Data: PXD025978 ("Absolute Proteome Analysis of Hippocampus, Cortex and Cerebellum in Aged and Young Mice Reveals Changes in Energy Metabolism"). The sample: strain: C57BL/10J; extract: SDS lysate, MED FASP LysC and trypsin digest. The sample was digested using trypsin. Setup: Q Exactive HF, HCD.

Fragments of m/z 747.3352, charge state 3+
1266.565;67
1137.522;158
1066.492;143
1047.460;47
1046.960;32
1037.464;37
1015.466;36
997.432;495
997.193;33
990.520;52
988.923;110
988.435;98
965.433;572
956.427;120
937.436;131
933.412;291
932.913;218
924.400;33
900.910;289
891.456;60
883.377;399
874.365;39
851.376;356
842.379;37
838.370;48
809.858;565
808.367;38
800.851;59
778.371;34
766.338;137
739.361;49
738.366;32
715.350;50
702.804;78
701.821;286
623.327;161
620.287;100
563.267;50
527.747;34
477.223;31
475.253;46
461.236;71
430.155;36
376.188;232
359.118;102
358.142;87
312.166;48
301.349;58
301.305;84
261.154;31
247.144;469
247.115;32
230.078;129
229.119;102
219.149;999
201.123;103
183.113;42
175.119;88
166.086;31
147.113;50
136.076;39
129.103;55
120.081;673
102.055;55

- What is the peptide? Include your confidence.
  FVEVM(+15.99)SEYNATQSDYRER
Assignment confidence: confident, 99%

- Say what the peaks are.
  y1+ 175.12, y4+ 623.33, y4++ 312.17, y5+ 738.37, y7++ 477.22, y8++ 527.75, y9++ 563.27, y10++ 620.29, y11++ 701.82, y12++ 766.34, y13++ 809.86, y14++ 883.38, y15++ 932.91, y16++ 997.43, y17++ 1046.96, b2+ 247.14, b3+ 376.19, b4+ 475.25, b7+ 838.37, y6-NH3+ 808.37, y8-NH3+ 1037.46, y13-H2O++ 800.85, y14-CH4SO++ 851.38, y14-H2O++ 874.37, y15-CH4SO++ 900.91, y15-NH3++ 924.40, y16-CH4SO++ 965.43, y16-H2O++ 988.44, y16-NH3++ 988.92, b8-CH4SO+ 937.44, a2+ 219.15, int. VE-CO 201.12, int. VE 229.12, Imm-E 102.06, Imm-F 120.08, Imm-Y 136.08, y15++ 13C 933.41, y17++ 13C 1047.46

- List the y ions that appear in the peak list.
  y1, y4, y5, y7, y8, y9, y10, y11, y12, y13, y14, y15, y16 and y17.

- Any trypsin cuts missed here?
  Total missed: 1 (after R16).

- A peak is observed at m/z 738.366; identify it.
  The ion observed at m/z 738.366 is y5+. It represents the last 5 residues (DYRER), charge 1+.

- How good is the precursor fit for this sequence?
  That is an error of -0.6 ppm, since the calculated m/z is 747.3357.